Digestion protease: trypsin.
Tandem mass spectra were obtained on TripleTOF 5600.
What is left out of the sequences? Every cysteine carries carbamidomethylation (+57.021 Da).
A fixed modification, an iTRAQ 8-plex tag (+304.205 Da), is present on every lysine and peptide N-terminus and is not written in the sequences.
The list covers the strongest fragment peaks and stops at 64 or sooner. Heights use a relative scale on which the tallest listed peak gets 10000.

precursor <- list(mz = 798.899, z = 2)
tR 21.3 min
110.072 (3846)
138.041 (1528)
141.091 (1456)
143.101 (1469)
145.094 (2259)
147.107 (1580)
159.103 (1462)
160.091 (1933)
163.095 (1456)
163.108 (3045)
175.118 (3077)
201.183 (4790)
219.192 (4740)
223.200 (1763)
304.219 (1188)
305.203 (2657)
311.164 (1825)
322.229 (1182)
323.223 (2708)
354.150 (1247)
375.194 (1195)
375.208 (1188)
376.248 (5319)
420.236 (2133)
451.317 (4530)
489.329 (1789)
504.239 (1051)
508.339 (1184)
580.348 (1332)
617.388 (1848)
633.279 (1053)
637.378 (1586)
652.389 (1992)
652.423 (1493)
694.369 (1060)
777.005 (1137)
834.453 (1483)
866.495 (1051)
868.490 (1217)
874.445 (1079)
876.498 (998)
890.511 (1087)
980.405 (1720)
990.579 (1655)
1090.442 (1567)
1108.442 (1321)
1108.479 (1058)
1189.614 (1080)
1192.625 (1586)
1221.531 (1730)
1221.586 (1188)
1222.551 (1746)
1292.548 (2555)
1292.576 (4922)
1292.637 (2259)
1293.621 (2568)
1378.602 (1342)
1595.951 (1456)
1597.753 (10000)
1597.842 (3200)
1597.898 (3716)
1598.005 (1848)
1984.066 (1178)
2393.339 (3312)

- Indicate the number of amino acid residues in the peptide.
  A total of 11 residues.

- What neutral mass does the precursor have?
  In daltons, 1595.783, from (m/z − 1.00728) × 2.

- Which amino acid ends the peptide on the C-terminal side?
  Arginine (R)

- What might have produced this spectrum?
  - ALQSMEEEAER	secure, 99%

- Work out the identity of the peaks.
  175.118 y(1)+ | 375.194 y(3)+ | 504.239 y(4)+ | 633.279 y(5)+ | 980.405 y(8)+ | 1108.442 y(9)+ | 1221.531 y(10)+ | 376.248 b(1)+ | 489.329 b(2)+ | 617.388 b(3)+ | 1293.621 b(9)+ | 1090.442 y(9)-H2O+

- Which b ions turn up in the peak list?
  b1, b2, b3 and b9.

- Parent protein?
  Nucleoporin NSP1-like C-terminal domain-containing protein (Ahy_A06g030067, A0A445CV67), residues 613 to 623 (shared; other genes: 1).

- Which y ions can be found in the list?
  y1, y3, y4, y5, y8, y9 and y10.